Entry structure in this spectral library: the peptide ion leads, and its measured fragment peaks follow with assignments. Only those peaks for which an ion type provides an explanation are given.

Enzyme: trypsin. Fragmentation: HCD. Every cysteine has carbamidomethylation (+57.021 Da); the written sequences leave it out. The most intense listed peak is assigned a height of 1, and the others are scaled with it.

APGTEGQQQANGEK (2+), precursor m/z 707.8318
672.312; 1.000 = y13(2+)
959.453; 0.412 = y9
1246.566; 0.396 = y12
699.323; 0.367 = prec-17(2+)
333.177; 0.306 = y3
155.081; 0.259 = internal PG
518.257; 0.240 = y5
169.097; 0.239 = b2
663.805; 0.223 = y13-17(2+)
698.827; 0.217 = prec-18(2+)
256.130; 0.212 = internal PGT
447.221; 0.205 = y4
1088.497; 0.195 = y10
774.373; 0.172 = y7
238.118; 0.171 = internal PGT-18
226.118; 0.170 = b3
385.172; 0.159 = internal PGTE
570.252; 0.140 = internal PGTEGQ
968.448; 0.128 = b10
646.315; 0.112 = y6
629.288; 0.111 = y6-17
327.166; 0.111 = b4
456.207; 0.109 = b5
1189.535; 0.104 = y11
430.192; 0.101 = y4-17
757.350; 0.095 = y7-17
1268.554; 0.094 = b13
186.087; 0.094 = internal GQ
942.431; 0.092 = y9-17
1229.548; 0.091 = y12-17
Estimated probability: 0.99